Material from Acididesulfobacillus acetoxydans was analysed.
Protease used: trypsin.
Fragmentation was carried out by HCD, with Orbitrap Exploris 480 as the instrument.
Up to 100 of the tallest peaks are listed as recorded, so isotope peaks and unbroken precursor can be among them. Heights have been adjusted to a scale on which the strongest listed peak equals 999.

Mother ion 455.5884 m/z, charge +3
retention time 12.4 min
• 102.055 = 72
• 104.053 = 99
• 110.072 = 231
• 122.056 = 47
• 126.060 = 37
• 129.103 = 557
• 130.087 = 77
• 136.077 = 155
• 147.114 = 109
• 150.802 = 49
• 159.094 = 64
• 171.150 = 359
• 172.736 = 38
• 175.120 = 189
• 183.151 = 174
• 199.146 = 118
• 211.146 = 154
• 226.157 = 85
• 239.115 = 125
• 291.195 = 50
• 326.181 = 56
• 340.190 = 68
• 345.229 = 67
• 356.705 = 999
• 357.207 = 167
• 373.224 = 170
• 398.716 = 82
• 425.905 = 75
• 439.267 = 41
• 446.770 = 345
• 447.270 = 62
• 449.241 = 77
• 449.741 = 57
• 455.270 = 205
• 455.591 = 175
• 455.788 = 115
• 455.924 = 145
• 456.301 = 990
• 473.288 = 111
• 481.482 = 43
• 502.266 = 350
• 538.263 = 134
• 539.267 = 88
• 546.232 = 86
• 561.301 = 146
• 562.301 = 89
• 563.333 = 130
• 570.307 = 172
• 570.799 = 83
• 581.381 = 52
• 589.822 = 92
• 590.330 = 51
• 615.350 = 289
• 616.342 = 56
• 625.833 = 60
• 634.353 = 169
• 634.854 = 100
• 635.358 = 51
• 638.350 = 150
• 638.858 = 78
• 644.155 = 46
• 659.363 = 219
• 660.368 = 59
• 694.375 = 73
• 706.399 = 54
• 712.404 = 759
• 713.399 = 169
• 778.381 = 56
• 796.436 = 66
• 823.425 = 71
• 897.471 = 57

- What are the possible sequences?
  - PKELTHWQVAR - confident, 99%

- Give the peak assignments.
  502.27 b8-NH3++ | 110.07 imm. H | 659.36 y5 | 175.12 y1 | 455.59 precursor+++ | 570.31 y9++ | 634.35 y10++ | 561.30 y9-H2O++ | 455.92 precursor+++ isotope | 473.29 y4 | 634.85 y10++ isotope | 226.16 b2 | 398.72 y6++ | 449.24 y7++ | 102.06 imm. E | 345.23 y3 | 796.44 y6 | 159.09 imm. W | 625.83 y10-NH3++ | 660.37 y5 isotope | 897.47 y7 | 449.74 y7++ isotope | 706.40 b6 | 635.36 y10++ 2nd isotope

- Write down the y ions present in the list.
  y1, y3, y4, y5, y6, y7, y9 and y10.

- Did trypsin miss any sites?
  1: after K2.

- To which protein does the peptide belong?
  Phospholipase C/D (DEACI_2594, A0A8S0W3V5), residues 2 to 12.

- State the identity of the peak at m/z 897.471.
  The signal at m/z 897.471 corresponds to y7, namely the last 7 residues (THWQVAR), charge 1+.